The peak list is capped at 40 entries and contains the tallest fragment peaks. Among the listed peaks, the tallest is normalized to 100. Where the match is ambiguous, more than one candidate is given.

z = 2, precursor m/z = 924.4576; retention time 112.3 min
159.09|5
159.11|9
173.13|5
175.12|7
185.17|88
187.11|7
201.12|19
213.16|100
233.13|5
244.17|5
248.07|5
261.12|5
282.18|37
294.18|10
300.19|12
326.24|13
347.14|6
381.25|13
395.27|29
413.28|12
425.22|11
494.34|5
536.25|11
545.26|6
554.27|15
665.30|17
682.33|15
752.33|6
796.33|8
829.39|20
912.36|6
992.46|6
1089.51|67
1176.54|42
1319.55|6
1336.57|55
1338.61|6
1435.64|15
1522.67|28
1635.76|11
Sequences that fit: {"LVLSVC[Carbamidomethyl]SPYFQEMFK": "firm"}
PTMs: carbamidomethylation on C6
Chemical formula: C86H130N18O23S2
Calculated monoisotopic mass: 1846.8998 Da
Bond coverage: 12 of 14
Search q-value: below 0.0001
Residues the ladder does not order: L1-V2, F14-K15
Peak labels: 159.11 [int SV-CO], 173.13 [int LS-CO], 185.17 [a2], 187.11 [int SV], 201.12 [int LS], 213.16 [b2], 233.13 [int PY-CO], 248.07 [int C[Carbamidomethyl]S], 261.12 [int PY], 282.18 [int VLS-H2O], 294.18 [y2], 300.19 [int VLS], 326.24 [b3], 347.14 [int SVC[Carbamidomethyl]], 395.27 [b4-H2O], 413.28 [b4], 425.22 [y3], 494.34 [b5-H2O], 536.25 [y4-H2O], 545.26 [y8++], 554.27 [y4], 665.30 [y5-NH3], 682.33 [y5], 796.33 [int PYFQEM], 829.39 [y6], 992.46 [y7], 1089.51 [y8], 1176.54 [y9], 1319.55 [y10-NH3], 1336.57 [y10], 1435.64 [y11], 1522.67 [y12], 1635.76 [y13]

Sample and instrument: Species: Bombyx mori. Recorded for this sample: material: whole animal; time: pupa, day 3 post-pupation; stage: pupa. Proteins were proteolysed with trypsin. Tandem mass spectra were obtained on Orbitrap Exploris 480 by means of HCD fragmentation.